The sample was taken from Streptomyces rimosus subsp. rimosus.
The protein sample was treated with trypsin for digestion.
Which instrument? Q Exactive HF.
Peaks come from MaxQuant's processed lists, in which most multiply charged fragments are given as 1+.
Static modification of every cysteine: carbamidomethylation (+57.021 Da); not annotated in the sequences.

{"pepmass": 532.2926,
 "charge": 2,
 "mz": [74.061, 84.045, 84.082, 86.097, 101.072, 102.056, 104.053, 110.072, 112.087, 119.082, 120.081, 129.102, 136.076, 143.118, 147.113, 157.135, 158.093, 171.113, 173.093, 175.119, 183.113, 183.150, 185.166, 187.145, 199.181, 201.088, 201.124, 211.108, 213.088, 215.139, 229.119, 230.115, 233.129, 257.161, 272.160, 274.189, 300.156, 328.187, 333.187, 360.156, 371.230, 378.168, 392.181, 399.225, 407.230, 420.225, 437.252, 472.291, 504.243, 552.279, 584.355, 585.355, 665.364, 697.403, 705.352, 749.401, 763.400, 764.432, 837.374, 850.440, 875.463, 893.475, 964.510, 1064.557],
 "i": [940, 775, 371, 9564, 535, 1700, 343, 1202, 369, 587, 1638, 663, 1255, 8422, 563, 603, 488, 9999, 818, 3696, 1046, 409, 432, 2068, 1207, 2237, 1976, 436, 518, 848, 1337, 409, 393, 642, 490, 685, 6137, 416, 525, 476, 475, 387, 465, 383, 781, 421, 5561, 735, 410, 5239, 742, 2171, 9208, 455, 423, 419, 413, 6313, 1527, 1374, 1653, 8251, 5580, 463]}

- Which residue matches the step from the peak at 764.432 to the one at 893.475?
  The gap is 129.043, which matches glutamate (E), residue mass 129.043.

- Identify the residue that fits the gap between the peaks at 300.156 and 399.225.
  The gap is 99.069, which matches valine (V), residue mass 99.068.

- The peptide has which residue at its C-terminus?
  Arginine, R.

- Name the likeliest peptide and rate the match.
  VAEVIDYVR
Chance of being right: 99%
Could also be: n/a

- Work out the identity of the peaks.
  y1+ at 175.119, y2+ at 274.189, y3+ at 437.252, y4+ at 552.279, y5+ at 665.364, y5++ at 333.187, y6+ at 764.432, y7+ at 893.475, y8+ at 964.510, b2+ at 171.113, b3+ at 300.156, b4+ at 399.225, y1-NH3+ at 158.093, y2-NH3+ at 257.161, y3-NH3+ at 420.225, y7-H2O+ at 875.463, a2+ at 143.118, a3+ at 272.160, a4+ at 371.230, internal AE-CO at 173.093, internal AE at 201.088, internal EV-CO at 201.124, internal EV-H2O at 211.108, internal EV at 229.119, internal VID at 328.187, internal DYV at 378.168, internal IDY at 392.181, imm. E-H2O at 84.045, imm. L/I at 86.097, imm. E at 102.056, imm. R-NH3 at 112.087, imm. Y at 136.076

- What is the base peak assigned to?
  m/z 171.113 is b2+: the first 2 residues (VA), charge 1+.

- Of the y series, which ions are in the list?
  y1, y2, y3, y4, y5, y6, y7 and y8.

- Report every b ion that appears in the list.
  b2, b3 and b4.

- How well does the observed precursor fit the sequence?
  Theory gives m/z 532.2928; the error is then -0.3 ppm.